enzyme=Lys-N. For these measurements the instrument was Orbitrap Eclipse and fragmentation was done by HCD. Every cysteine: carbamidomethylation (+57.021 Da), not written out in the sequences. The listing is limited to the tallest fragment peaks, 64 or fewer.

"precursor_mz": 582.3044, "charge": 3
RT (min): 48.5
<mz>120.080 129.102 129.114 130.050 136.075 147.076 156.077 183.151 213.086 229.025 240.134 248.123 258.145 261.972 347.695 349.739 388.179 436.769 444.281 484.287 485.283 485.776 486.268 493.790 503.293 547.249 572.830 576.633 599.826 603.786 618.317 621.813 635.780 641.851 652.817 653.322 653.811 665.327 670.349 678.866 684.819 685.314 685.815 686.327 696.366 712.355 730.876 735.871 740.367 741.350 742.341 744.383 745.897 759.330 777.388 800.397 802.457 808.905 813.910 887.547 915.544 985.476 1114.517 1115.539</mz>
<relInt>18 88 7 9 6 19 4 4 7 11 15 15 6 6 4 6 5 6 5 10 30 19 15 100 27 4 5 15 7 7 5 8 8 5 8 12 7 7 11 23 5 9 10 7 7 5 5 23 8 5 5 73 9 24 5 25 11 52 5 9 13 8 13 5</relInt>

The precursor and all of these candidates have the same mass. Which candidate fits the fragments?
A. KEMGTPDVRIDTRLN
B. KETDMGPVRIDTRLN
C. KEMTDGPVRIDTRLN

Choice A (KEMGTPDVRIDTRLN).

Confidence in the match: 99%
Peaks accounted for:
| m/z | ion |
|---|---|
| 503.29 | y4 |
| 618.32 | y5 |
| 493.79 | y8 2+ |
| 599.83 | y10 2+ |
| 678.87 | y12 2+ |
| 744.38 | y13 2+ |
| 808.91 | y14 2+ |
| 258.15 | b2 |
| 547.25 | b5 |
| 759.33 | b7 |
| 621.81 | b11 2+ |
| 485.28 | y4-H2O |
| 486.27 | y4-NH3 |
| 641.85 | y11-NH3 2+ |
| 670.35 | y12-NH3 2+ |
| 735.87 | y13-NH3 2+ |
| 800.40 | y14-NH3 2+ |
| 240.13 | b2-H2O |
| 576.63 | parent-NH3 3+ |
| 213.09 | int(PD) |
| 484.29 | int(DVRI) |
| 696.37 | int(PDVRID) |
| 129.11 | immonium R |